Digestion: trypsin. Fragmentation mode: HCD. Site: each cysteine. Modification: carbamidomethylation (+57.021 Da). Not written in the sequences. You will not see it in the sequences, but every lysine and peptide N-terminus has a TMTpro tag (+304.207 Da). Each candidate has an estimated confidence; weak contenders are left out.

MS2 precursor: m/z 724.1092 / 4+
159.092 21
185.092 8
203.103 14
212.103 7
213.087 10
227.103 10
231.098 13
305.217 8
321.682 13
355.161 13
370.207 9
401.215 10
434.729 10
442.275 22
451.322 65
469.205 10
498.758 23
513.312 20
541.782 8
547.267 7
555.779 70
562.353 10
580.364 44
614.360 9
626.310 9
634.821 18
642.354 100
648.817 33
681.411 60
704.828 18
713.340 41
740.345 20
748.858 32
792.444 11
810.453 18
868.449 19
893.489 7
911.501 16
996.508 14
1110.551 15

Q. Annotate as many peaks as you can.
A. 451.322 = y1 | 580.364 = y2 | 681.411 = y3 | 810.453 = y4 | 911.501 = y5 | 442.275 = b1 | 513.312 = b2 | 642.354 = b3 | 321.682 = b3^2+ | 370.207 = b4^2+ | 868.449 = b5 | 434.729 = b5^2+ | 996.508 = b6 | 498.758 = b6^2+ | 1110.551 = b7 | 555.779 = b7^2+ | 648.817 = b8^2+ | 713.340 = b9^2+ | 748.858 = b10^2+ | 562.353 = y2-18 | 792.444 = y4-18 | 893.489 = y5-18 | 547.267 = b7-17^2+ | 704.828 = b9-17^2+ | 740.345 = b10-17^2+ | 614.360 = a3 | 203.103 = internal TE-28 | 213.087 = internal TE-18 | 227.103 = internal EP | 231.098 = internal TE | 355.161 = internal PEQ | 469.205 = internal PEQN | 159.092 = immonium W | 305.217 = cleaved tag

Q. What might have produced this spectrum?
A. HAEPEQNWEAVDGSQTETEK
Estimated probability: 0.99